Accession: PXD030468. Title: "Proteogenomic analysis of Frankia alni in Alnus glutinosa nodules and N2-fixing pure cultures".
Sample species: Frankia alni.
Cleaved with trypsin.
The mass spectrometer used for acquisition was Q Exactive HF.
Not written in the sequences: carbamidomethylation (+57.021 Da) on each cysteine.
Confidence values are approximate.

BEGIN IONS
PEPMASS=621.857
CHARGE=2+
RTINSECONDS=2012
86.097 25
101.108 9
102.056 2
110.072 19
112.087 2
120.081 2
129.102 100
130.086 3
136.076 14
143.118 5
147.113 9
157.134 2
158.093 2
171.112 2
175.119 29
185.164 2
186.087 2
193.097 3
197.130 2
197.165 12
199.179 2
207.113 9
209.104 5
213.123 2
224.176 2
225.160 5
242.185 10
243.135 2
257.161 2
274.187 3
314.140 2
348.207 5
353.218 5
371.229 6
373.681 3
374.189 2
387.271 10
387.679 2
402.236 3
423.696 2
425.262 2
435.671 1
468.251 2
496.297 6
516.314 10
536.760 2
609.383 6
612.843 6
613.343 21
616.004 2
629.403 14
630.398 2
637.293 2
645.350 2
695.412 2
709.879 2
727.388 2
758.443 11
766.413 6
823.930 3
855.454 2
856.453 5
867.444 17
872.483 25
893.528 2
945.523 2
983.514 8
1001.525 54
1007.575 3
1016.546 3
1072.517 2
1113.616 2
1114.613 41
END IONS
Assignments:
- y(1), 175.119
- y(2), 274.187
- y(3), 387.271
- y(4), 516.314
- y(5), 629.403
- y(6), 758.443
- y(7), 872.483
- y(8), 1001.525
- y(9), 1114.613
- b(2), 242.185
- b(3), 371.229
- y(1)-NH3, 158.093
- y(2)-NH3, 257.161
- y(7)-NH3, 855.454
- y(8)-H2O, 983.514
- b(2)-H2O, 224.176
- b(2)-NH3, 225.160
- b(3)-H2O, 353.218
- a(1), 101.108
- prec-NH3^2, 613.343
- int. LE, 243.135
- Imm-L/I, 86.097
- Imm-E, 102.056
- Imm-R-NH3, 112.087
Candidate: KLENEIELVR
Certainty: 0.99
Lower-ranked matches: n/a
Modifications: none
Calculated mass: 1241.6980 Da
Share of listed intensity explained: 50%
Bonds covered: 9 of 9
Organism: Frankia alni